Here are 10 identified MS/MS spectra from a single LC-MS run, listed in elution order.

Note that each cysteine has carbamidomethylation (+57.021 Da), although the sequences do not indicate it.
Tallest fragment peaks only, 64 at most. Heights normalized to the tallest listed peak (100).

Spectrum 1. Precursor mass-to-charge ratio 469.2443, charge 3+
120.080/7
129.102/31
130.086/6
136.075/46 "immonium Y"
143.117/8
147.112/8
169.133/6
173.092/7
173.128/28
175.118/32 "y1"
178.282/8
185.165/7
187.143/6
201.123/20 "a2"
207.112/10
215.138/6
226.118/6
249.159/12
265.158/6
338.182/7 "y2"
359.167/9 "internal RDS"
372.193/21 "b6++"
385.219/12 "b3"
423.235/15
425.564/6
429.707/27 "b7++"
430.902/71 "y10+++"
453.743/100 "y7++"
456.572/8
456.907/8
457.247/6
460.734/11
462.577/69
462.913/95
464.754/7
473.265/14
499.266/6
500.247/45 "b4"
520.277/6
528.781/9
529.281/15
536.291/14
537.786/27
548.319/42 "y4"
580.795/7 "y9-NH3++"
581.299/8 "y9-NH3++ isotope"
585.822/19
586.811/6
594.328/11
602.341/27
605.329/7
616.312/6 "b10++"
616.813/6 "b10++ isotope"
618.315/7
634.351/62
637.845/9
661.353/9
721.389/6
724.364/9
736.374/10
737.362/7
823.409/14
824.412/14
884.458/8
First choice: DIRDSRDPLYR
How sure: 99%
Bonds covered: 7 of 10

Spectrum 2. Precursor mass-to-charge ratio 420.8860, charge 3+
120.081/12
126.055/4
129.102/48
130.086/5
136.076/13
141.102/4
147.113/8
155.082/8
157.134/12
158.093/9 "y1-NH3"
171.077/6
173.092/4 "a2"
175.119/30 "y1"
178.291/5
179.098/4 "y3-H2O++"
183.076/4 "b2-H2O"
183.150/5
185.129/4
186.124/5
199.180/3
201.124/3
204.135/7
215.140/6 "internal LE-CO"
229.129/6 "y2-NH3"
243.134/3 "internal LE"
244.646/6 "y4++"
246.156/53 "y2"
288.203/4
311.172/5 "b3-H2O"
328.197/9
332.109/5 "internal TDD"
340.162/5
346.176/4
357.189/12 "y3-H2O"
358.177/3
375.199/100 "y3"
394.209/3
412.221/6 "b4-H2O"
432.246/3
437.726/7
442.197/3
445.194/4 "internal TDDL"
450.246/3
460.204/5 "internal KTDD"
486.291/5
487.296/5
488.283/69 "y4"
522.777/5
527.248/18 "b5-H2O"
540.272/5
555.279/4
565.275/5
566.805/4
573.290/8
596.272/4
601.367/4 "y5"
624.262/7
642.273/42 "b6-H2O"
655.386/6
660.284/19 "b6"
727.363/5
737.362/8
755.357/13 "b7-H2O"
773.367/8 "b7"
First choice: EAKTDDLLEAR
How sure: 99%
Bonds covered: 5 of 10

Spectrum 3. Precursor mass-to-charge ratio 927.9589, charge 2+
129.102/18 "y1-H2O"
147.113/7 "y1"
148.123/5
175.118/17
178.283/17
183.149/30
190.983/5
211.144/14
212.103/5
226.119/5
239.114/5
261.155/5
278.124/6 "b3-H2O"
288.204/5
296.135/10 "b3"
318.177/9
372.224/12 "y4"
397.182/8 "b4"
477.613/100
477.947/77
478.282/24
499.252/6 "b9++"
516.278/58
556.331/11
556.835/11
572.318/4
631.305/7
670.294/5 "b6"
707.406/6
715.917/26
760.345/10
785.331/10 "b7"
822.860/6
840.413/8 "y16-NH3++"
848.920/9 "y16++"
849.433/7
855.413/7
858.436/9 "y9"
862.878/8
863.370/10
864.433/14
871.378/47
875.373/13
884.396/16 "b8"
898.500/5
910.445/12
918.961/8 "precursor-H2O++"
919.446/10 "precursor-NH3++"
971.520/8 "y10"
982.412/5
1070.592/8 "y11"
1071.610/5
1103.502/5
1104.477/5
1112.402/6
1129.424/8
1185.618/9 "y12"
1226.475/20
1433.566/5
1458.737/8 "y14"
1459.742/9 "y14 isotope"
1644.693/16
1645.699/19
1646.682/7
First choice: ASHTCLDVIGGRDTPGAK
How sure: 99%
Bonds covered: 9 of 17
Probably co-isolated: LPPNTNDEVDEDPTGNK (2+, m/z 927.92): b2 211.144, y2 261.155, y3 318.177, y5 516.278, y6 631.305, y7 760.345, y8 875.373, y15 1644.693

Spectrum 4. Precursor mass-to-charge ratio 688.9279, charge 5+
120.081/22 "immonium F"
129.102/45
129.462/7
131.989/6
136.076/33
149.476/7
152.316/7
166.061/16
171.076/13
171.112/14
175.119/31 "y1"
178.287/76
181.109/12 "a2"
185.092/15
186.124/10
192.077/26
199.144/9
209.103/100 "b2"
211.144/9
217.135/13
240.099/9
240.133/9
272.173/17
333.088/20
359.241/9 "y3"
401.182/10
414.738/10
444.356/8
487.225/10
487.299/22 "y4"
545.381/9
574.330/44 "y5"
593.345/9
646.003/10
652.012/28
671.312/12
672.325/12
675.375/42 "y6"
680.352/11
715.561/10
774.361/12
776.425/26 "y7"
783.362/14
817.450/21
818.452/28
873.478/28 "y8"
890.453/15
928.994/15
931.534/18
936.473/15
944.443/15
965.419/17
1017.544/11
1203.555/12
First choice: AHPFQNMSSTIHPSHTMPSFSTSGPTTSQAIR
How sure: 90%
Bonds covered: 8 of 31

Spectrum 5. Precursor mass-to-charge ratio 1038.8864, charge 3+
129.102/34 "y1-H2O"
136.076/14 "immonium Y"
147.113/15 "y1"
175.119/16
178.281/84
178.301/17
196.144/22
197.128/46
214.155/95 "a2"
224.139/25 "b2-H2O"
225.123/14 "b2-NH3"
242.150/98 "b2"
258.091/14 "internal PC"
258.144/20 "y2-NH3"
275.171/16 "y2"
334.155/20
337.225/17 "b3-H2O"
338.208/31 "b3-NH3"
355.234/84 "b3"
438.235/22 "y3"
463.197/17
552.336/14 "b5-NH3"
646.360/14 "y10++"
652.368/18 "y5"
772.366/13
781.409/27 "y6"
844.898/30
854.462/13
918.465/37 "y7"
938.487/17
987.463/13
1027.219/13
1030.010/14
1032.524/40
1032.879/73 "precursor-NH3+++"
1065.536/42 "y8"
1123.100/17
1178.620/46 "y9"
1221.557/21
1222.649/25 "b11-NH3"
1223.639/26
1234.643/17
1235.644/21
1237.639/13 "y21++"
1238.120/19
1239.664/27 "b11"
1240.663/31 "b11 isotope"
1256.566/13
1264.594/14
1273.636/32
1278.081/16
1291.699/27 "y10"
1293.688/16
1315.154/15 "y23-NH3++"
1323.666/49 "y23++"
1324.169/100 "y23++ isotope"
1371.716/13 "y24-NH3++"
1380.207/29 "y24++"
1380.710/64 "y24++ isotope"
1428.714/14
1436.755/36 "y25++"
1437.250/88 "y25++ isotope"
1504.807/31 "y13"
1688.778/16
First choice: QLLLTADDRVNPCIGGVILFHETLYQK at M+1
How sure: 90%
Bonds covered: 15 of 26

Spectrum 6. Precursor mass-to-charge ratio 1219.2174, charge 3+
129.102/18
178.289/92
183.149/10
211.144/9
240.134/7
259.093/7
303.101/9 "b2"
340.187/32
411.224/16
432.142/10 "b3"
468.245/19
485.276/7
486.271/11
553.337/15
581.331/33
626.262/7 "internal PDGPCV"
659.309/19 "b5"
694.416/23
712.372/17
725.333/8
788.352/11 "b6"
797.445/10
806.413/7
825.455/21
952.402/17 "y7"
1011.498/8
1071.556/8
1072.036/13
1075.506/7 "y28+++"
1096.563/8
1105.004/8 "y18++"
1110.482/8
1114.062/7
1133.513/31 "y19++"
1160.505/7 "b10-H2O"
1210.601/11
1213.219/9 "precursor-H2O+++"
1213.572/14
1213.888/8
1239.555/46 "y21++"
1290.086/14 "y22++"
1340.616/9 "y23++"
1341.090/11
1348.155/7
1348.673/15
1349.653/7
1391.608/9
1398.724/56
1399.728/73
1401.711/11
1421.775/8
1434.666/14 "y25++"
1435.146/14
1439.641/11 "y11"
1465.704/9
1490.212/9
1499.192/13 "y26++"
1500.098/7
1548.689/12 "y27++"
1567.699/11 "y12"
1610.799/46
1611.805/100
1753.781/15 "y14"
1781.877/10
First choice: (ac)-MEEKVESTTTPDGPCVVSVQETEKWMEEAMR
How sure: 90%
Bonds covered: 14 of 30

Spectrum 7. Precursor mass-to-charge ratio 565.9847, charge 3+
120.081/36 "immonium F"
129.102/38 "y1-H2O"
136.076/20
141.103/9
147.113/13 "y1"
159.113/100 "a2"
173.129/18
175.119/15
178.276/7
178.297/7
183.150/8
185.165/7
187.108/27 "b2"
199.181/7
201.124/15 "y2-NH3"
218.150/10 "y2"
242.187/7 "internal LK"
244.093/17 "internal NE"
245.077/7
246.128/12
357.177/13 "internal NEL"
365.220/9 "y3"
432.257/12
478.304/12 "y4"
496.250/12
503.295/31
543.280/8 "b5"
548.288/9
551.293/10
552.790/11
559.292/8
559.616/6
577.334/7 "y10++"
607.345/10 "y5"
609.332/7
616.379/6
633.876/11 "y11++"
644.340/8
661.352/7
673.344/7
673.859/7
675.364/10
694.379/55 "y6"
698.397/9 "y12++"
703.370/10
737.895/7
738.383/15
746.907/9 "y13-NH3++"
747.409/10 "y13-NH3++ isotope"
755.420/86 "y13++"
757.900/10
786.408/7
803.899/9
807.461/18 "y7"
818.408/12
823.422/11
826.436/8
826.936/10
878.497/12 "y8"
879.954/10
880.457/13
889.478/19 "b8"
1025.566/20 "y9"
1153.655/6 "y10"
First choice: SVNELKFAISELFAK
How sure: 99%
Bonds covered: 13 of 14

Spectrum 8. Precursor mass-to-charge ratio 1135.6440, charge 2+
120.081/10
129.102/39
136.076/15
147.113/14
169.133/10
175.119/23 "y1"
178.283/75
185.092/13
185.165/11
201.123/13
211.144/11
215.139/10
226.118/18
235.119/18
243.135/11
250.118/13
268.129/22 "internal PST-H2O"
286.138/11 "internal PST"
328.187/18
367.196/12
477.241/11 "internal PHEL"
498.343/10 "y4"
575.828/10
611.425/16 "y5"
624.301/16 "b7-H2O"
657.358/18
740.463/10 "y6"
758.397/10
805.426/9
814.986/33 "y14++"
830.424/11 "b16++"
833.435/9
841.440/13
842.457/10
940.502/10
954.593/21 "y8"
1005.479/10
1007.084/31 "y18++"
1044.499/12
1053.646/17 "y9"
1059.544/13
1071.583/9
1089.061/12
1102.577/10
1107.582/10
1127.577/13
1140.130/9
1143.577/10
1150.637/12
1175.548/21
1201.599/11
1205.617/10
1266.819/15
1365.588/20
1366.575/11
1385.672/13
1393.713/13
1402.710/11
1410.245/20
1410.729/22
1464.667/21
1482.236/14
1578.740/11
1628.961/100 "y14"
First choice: DAAPSTVPHELVVTIELPLLR
How sure: 90%
Bonds covered: 8 of 20

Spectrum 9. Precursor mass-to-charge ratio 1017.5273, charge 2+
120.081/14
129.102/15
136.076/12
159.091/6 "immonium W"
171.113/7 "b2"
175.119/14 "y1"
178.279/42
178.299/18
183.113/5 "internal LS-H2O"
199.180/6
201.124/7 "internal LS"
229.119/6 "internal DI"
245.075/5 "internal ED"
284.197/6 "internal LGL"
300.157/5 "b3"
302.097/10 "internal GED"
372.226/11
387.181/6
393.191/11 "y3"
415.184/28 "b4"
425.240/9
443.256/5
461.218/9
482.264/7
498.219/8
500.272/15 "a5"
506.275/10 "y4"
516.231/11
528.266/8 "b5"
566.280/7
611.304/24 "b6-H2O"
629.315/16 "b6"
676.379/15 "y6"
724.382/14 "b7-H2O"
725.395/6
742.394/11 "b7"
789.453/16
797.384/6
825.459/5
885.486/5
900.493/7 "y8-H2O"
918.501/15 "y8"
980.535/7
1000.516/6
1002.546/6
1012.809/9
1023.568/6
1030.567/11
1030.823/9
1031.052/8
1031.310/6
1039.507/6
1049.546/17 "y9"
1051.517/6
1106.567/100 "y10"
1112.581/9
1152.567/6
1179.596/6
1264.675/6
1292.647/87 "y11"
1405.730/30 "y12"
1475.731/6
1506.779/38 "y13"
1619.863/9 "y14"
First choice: LGEDITLWGMELGLLSMR
How sure: 99%
Bonds covered: 13 of 17

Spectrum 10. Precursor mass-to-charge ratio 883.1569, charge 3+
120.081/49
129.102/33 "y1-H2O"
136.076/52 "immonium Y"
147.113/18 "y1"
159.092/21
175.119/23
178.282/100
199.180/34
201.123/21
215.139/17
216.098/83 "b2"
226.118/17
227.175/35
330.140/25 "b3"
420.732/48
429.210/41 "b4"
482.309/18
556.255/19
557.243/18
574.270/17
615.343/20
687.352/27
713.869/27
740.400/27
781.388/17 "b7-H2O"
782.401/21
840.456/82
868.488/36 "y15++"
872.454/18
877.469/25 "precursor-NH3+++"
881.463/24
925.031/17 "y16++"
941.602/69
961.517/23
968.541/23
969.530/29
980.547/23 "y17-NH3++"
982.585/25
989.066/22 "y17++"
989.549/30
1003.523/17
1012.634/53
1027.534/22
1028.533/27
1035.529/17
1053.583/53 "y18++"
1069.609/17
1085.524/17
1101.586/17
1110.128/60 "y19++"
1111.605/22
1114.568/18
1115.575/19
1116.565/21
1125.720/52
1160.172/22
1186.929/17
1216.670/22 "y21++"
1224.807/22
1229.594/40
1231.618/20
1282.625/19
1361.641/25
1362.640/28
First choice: NTNVLEQLSYNIMQLSKALLNLK
How sure: 90%
Bonds covered: 8 of 22

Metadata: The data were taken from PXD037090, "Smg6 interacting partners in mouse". Taxon: Mus musculus. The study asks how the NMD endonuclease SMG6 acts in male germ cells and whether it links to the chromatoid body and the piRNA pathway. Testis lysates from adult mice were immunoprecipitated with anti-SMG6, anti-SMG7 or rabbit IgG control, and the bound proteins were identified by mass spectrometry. Sample conditions: material: chromatoid body from testis; genotype: control (Smg6 floxed, Ngn3-Cre negative); extract: DDX4 immunoprecipitation (chromatoid body isolation). Digested with trypsin. Recorded with HCD fragmentation (instrument: LTQ Orbitrap Elite).